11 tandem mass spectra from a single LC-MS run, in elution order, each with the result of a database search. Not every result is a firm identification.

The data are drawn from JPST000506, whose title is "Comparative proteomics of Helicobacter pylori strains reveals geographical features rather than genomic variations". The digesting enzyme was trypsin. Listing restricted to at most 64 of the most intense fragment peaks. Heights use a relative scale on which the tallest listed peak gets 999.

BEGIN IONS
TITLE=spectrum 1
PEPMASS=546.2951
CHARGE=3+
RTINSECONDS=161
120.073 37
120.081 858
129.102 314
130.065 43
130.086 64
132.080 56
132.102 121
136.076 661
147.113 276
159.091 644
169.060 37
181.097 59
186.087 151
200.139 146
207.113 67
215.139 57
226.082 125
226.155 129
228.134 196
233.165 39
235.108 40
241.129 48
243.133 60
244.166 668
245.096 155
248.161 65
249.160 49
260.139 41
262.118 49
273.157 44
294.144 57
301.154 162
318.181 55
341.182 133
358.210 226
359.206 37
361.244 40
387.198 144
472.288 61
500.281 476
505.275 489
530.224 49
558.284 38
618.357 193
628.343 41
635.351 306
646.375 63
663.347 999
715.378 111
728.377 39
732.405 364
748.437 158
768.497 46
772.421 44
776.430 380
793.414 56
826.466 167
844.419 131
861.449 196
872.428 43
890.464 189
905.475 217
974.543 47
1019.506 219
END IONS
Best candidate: TRELYLENIFNPK (prob. 99%)
Elemental formula: C75H117N19O22; Precursor mass error: +0.9 ppm; Share of listed intensity explained: 75%
Peak labels: 120.08 imm(F); 129.10 y1-H2O; 130.09 y1-NH3; 136.08 imm(Y); 147.11 y1; 200.14 internal-NI-CO; 215.14 internal-EL-CO; 226.16 y2-H2O; 228.13 internal-NI; 241.13 b2-NH3; 243.13 internal-EL; 244.17 y2; 262.12 internal-FN; 341.18 y3-NH3; 358.21 y3; 359.21 a3; 387.20 b3; 472.29 a4; 500.28 b4; 505.28 y4; 558.28 b9-NH3 2+; 618.36 y5; 635.35 a5; 663.35 b5; 715.38 y6-NH3; 732.41 y6; 748.44 a6; 776.43 b6; 844.42 y7-NH3; 861.45 y7; 905.48 b7; 974.54 y8; 1019.51 b8

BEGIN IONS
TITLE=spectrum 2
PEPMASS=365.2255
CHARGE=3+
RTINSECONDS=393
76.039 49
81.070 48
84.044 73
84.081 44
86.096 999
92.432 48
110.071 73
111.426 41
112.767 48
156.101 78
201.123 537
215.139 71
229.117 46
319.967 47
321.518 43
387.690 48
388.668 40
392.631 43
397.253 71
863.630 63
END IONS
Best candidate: DIELLIHLK (prob. 80%)
Peak labels: 84.04 imm(E-H2O); 84.08 imm(K-NH3); 86.10 imm(L/I); 110.07 imm(H); 201.12 a2; 229.12 b2; 397.25 y3

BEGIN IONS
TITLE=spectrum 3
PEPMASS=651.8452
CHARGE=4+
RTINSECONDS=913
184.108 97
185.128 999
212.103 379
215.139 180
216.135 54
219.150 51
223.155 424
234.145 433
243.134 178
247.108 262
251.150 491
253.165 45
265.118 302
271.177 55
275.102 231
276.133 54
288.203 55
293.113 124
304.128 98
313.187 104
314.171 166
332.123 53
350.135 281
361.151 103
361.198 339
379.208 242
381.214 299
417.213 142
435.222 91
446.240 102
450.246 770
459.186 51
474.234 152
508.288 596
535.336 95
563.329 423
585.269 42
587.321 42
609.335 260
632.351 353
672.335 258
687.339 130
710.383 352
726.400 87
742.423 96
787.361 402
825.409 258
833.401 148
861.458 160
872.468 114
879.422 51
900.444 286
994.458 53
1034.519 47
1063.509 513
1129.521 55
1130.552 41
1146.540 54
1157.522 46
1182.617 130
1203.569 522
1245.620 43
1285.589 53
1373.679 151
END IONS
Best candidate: HIQAISPNYEIRPFLDTTGYIR (prob. 99%)
Elemental formula: C119H182N32O34; Precursor mass error: +0.8 ppm; Share of listed intensity explained: 40%
Peak labels: 223.16 a2; 251.15 b2; 271.18 y2-NH3; 288.20 y2; 313.19 internal-IQA; 361.20 b3-H2O; 379.21 b3; 435.22 internal-TGYI; 450.25 b4; 508.29 y4; 535.34 a5; 563.33 b5; 609.34 y5; 632.35 b6-H2O; 710.38 y6; 726.40 y12 2+; 825.41 y7; 861.46 b8; 1182.62 y10

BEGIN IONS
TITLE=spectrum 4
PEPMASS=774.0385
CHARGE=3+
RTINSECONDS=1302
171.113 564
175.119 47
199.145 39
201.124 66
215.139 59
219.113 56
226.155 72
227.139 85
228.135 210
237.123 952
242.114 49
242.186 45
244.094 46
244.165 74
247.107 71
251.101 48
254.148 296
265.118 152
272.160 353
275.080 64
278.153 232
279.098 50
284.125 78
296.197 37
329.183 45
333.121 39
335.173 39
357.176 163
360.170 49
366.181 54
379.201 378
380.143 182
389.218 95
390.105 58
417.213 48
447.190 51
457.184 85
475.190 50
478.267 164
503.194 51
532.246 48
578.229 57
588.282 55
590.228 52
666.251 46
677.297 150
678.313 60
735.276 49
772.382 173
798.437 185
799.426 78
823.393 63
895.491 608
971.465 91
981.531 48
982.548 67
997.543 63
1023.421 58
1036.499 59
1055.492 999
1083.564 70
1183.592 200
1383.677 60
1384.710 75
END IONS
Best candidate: GLTYDC(+57.02)GGLSLKPADYMVTMK (prob. 90%)
Elemental formula: C101H162N24O32S3; Precursor mass error: -0.5 ppm; Share of listed intensity explained: 69%
Peak labels: 171.11 b2; 201.12 internal-LS; 215.14 internal-LT; 226.16 internal-KP; 228.14 internal-GGL; 237.12 internal-TY-CO; 242.19 internal-LK; 244.17 a3; 247.11 internal-TY-H2O; 251.10 internal-YD-CO; 254.15 b3-H2O; 265.12 internal-TY; 272.16 b3; 275.08 internal-C(+57.02)GG; 278.15 y2; 279.10 internal-YD; 284.13 internal-PAD; 379.20 y3; 380.14 internal-TYD; 390.11 internal-DC(+57.02)GG; 417.21 b4-H2O; 447.19 internal-PADY; 478.27 y4; 532.25 b5-H2O; 578.23 internal-PADYM; 677.30 internal-PADYMV; 772.38 y6; 971.47 b18 2+; 1055.49 y9; 1183.59 y10; 1383.68 y12

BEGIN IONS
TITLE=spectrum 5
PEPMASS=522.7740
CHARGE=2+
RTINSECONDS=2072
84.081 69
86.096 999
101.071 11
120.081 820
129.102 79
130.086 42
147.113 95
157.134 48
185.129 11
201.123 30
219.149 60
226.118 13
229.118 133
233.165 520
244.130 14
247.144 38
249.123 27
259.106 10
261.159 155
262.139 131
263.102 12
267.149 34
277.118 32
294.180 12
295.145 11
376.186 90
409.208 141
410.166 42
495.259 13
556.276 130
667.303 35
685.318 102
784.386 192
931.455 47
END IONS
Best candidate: LFVEFFDK (prob. 99%)
Elemental formula: C53H73N9O13; Precursor mass error: +0.6 ppm; Share of listed intensity explained: 96%
Peak labels: 84.08 imm(K-NH3); 86.10 imm(L/I); 120.08 imm(F); 129.10 y1-H2O; 130.09 y1-NH3; 147.11 y1; 201.12 internal-VE-CO; 219.15 internal-FV-CO; 229.12 internal-VE; 233.17 a2; 244.13 y2-H2O; 247.14 internal-FV; 249.12 internal-EF-CO; 259.11 internal-EF-H2O; 261.16 b2; 262.14 y2; 263.10 internal-FD; 267.15 internal-FF-CO; 277.12 internal-EF; 295.15 internal-FF; 376.19 internal-FVE; 409.21 y3; 556.28 y4; 667.30 y5-H2O; 685.32 y5; 784.39 y6; 931.46 y7

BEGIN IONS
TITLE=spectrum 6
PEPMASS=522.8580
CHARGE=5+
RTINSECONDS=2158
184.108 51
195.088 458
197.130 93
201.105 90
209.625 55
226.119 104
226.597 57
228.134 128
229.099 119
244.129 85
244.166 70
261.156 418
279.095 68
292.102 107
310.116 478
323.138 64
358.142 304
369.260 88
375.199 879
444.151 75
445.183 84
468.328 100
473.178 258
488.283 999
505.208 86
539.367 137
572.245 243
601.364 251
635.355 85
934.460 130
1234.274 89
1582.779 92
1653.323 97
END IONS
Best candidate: GHDYVLDNVHFHAPMEFLINNK (prob. 90%)
Elemental formula: C119H172N32O33S; Precursor mass error: +1.9 ppm; Share of listed intensity explained: 78%
Peak labels: 195.09 b2; 201.11 internal-PM-CO; 228.13 internal-IN; 229.10 internal-PM; 244.13 y2-NH3; 261.16 y2; 279.10 internal-DY; 292.10 b3-H2O; 310.12 b3; 358.14 internal-PME; 375.20 y3; 445.18 a4; 473.18 b4; 488.28 y4; 505.21 internal-PMEF; 572.25 b5; 601.36 y5

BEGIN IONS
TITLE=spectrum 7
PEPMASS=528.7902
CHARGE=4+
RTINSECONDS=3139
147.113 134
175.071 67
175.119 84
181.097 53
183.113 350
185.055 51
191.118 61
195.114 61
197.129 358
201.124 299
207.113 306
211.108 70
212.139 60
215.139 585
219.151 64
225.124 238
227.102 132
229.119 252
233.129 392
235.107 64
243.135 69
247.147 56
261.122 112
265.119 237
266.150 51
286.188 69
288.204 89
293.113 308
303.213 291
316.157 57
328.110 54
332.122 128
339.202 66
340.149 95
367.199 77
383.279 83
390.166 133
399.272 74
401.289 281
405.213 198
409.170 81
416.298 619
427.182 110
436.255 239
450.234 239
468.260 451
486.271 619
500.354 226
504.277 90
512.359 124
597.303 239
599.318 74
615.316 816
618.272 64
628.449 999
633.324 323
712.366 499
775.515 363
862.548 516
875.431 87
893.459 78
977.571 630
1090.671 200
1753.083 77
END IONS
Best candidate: EVKFEPYELDSFVLLRK (prob. 99%)
Elemental formula: C100H154N22O28; Precursor mass error: +0.7 ppm; Share of listed intensity explained: 72%
Peak labels: 147.11 y1; 201.12 a2; 207.11 internal-SF-CO; 211.11 b2-H2O; 215.14 internal-EL-CO; 225.12 internal-EL-H2O; 227.10 internal-EP; 229.12 b2; 233.13 internal-PY-CO; 235.11 internal-SF; 243.14 internal-EL; 261.12 internal-PY; 265.12 internal-YE-CO; 286.19 y2-NH3; 293.11 internal-YE; 303.21 y2; 339.20 b3-H2O; 383.28 internal-LLR; 390.17 internal-EPY; 399.27 y3-NH3; 405.21 internal-KFE; 416.30 y3; 486.27 b4-H2O; 504.28 b4; 512.36 y4-NH3; 615.32 b5-H2O; 618.27 internal-PYELD; 628.45 y5; 633.32 b5; 712.37 b6-H2O; 775.52 y6; 862.55 y7; 875.43 b7-H2O; 977.57 y8; 1090.67 y9

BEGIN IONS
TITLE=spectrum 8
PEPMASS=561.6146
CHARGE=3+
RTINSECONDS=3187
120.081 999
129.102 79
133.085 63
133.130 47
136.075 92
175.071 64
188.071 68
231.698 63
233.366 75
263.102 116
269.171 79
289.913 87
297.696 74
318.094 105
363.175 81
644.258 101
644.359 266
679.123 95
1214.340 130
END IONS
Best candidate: DSDFVLFGASPESALK (prob. 60%)
Peak labels: 120.08 imm(F); 129.10 y1-H2O; 175.07 a2; 263.10 internal-DF; 318.09 b3; 644.36 y6

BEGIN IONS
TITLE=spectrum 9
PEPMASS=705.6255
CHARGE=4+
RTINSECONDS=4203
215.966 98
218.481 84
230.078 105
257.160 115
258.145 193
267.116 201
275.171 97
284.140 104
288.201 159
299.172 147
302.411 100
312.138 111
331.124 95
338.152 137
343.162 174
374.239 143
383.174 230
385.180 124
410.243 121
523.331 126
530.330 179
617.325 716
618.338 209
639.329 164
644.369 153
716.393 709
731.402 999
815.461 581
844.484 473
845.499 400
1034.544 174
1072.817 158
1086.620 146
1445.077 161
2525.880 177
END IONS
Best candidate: IM(+15.99)IHQPLGGAQGQASDIEIISNEILR (prob. 90%)
Elemental formula: C121H203N35O40S; Precursor mass error: +2.9 ppm; Share of listed intensity explained: 36%
Peak labels: 257.16 y4-NH3 2+; 288.20 y2; 299.17 internal-LGGA; 331.12 internal-SNE; 385.18 internal-AQGQ; 530.33 y4; 639.33 b5; 644.37 y5; 731.40 y6; 844.48 y7; 1034.54 b10; 1086.62 y9

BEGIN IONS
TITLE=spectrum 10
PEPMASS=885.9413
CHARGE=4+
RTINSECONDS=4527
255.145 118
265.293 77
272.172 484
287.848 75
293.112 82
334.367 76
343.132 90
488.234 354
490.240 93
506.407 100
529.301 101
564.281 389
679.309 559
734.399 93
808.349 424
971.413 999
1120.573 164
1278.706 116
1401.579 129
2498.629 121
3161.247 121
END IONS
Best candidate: AFNNLGAHLQAQTPLSHLILDESVYEDYEPR (prob. 60%)
Peak labels: 255.15 y2-NH3; 272.17 y2; 293.11 internal-YE; 564.28 y4; 679.31 y5; 808.35 y6; 971.41 y7; 1401.58 y11

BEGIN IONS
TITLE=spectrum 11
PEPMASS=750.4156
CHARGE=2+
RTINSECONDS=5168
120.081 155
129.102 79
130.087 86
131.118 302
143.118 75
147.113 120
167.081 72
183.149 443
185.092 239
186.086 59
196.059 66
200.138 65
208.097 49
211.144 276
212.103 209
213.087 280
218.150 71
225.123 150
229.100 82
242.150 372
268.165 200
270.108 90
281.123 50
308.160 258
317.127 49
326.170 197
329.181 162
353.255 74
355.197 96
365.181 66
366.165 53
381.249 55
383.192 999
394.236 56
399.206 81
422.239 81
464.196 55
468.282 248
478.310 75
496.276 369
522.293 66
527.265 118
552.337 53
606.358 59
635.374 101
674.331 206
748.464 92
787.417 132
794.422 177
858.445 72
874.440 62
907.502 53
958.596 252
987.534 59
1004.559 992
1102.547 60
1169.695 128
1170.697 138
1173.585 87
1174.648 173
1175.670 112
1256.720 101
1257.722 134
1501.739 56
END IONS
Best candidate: DPLGLPIGMQFIAK (prob. 99%)
Elemental formula: C70H114N16O18S; Precursor mass error: -3.4 ppm; Share of listed intensity explained: 61%
Peak labels: 120.08 imm(F); 129.10 y1-H2O; 130.09 y1-NH3; 147.11 y1; 183.15 internal-PL-CO; 185.09 a2; 200.14 y2-H2O; 211.14 internal-PL; 213.09 b2; 218.15 y2; 268.17 internal-PLG; 308.16 b3-H2O; 317.13 internal-GMQ; 326.17 b3; 355.20 a4; 365.18 b4-H2O; 381.25 internal-PLGL; 383.19 b4; 399.21 internal-PIGM; 464.20 internal-GMQF; 468.28 a5; 496.28 b5; 527.27 internal-PIGMQ; 606.36 y5; 674.33 internal-PIGMQF; 794.42 y7; 907.50 y8; 987.53 y9-NH3; 1004.56 y9
Likely co-fragmented peptide: LQSPNPIILDFIK, charge 2, m/z 749.44; its peaks: 242.15 b2; 329.18 b3; 522.29 y4; 635.37 y5; 748.46 y6; 958.60 y8; 1169.70 y10; 1256.72 y11